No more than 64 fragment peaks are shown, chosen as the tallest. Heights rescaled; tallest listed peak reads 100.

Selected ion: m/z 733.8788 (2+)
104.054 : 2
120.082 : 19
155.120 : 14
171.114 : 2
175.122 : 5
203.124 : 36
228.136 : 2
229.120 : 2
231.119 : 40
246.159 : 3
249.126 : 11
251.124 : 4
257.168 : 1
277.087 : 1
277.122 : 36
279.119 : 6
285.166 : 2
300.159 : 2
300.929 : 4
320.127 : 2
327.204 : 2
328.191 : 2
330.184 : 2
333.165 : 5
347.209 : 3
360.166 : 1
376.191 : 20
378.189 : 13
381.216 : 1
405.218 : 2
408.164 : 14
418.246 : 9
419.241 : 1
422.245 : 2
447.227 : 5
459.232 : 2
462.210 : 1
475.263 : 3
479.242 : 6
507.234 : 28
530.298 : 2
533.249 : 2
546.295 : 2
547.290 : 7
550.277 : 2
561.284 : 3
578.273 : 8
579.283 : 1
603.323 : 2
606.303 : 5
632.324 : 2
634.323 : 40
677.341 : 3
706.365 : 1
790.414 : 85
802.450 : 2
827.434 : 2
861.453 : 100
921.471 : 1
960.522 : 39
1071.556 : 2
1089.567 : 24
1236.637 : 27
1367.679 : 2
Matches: {"VMFEVAGVSEATAR": 0.99}
Mods: none; Formula: C63H103N17O21S; Intensity explained: 88%; Bond coverage: 12 of 13; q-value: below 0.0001; Organism: Leuconostoc gelidum; Neutral mass: 1465.743 Da
Peak assignments: 104.05 = M immonium | 120.08 = F immonium | 171.11 = int VA | 175.12 = y1 | 203.12 = a2 | 228.14 = int VAG | 229.12 = int EV | 231.12 = b2 | 246.16 = y2 | 249.13 = int FE-CO | 251.12 = int MF-CO | 277.12 = int FE | 279.12 = int MF | 300.16 = int EVA | 327.20 = int VAGV | 330.18 = y3-NH3 | 347.21 = y3 | 376.19 = int FEV | 378.19 = b3 | 408.16 = int MFE | 418.25 = y4 | 447.23 = int FEVA | 507.23 = b4 | 547.29 = y5 | 606.30 = b5 | 634.32 = y6 | 677.34 = b6 | 790.41 = y8 | 861.45 = y9 | 960.52 = y10 | 1071.56 = y11-H2O | 1089.57 = y11 | 1236.64 = y12 | 1367.68 = y13

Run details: Experimental condition: material: bacterial cells; medium: meat simulation medium; time: exponential growth phase. The digesting enzyme was trypsin. Instrument used: Q Exactive HF-X. Fragmentation used: HCD.